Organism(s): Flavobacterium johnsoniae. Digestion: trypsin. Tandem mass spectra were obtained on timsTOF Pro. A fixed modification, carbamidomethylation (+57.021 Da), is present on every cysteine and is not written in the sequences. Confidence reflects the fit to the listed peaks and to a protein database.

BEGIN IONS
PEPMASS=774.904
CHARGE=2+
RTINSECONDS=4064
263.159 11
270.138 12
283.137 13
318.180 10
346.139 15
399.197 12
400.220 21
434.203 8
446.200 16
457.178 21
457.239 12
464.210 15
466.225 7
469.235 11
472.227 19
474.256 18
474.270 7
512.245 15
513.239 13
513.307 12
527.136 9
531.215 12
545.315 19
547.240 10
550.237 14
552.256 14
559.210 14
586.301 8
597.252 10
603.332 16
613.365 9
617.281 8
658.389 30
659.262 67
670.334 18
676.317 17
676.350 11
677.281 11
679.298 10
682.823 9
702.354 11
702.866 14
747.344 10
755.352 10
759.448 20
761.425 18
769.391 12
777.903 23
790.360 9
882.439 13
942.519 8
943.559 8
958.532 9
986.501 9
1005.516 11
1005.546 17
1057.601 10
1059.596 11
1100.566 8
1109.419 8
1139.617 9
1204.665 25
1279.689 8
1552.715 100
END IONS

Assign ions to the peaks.
y3 +GNK = 318.180; y5 +GV = 474.270; y6 +A = 545.315; y7 +I = 658.389; y8 +T = 759.448; y10 +AL = 943.559; y11 +N = 1057.601; y12 +F = 1204.665; b7 = 677.281; b8 +L = 790.360; y4-NH3 = 400.220; y5-NH3 = 457.239; y14-NH3 2+ = 702.354; b10-H2O = 986.501; int(TFNA) = 434.203

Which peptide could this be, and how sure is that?
GADTFNALTIAGVGNK
Match confidence: 99%

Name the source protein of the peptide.
T9SS C-terminal target domain-containing protein (SAMN05444388_104392, A0A1M5N246), residues 189 to 204.

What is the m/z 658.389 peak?
That's y7 at m/z 658.389, in other words the last 7 residues (IAGVGNK), charge 1+.

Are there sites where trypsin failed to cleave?
No missed cleavages.